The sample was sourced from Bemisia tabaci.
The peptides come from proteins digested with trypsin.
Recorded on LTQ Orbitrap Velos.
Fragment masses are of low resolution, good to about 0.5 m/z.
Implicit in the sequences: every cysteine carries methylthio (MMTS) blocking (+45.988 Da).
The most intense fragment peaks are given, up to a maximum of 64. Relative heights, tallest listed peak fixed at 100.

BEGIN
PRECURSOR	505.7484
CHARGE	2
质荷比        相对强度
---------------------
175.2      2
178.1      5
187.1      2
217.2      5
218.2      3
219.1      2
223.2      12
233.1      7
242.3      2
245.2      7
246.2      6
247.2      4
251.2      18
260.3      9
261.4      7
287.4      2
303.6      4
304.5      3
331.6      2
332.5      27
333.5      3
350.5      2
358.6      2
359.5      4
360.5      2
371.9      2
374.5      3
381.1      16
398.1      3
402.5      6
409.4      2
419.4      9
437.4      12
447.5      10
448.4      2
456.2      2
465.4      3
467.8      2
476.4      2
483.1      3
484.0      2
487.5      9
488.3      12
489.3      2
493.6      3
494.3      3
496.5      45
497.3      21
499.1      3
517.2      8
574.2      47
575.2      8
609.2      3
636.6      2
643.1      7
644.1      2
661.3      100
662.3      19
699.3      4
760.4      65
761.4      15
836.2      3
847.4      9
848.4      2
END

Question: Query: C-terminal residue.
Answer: R = arginine.

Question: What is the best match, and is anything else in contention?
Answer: YSVSGDVQR
Confidence: 0.99

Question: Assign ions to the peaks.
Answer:
- 175.2: y1+
- 223.2: a2+
- 233.1: b2-H2O+
- 251.2: b2+
- 494.3: b5+
- 496.5: prec-H2O++
- 517.2: y4+
- 574.2: y5+
- 575.2: y5+ isotope
- 609.2: b6+
- 661.3: y6+
- 662.3: y6+ isotope
- 760.4: y7+
- 761.4: y7+ isotope
- 847.4: y8+
- 848.4: y8+ isotope

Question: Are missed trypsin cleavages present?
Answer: The peptide contains none.

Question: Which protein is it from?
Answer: Catalase (BEMITA_LOCUS2859, A0A9P0F0B0), residues 462 to 470.

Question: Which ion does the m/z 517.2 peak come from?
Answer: The ion y4+ gives the peak at m/z 517.2; it corresponds to the last 4 residues (DVQR), charge 1+.

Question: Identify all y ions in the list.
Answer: y1, y4, y5, y6, y7 and y8.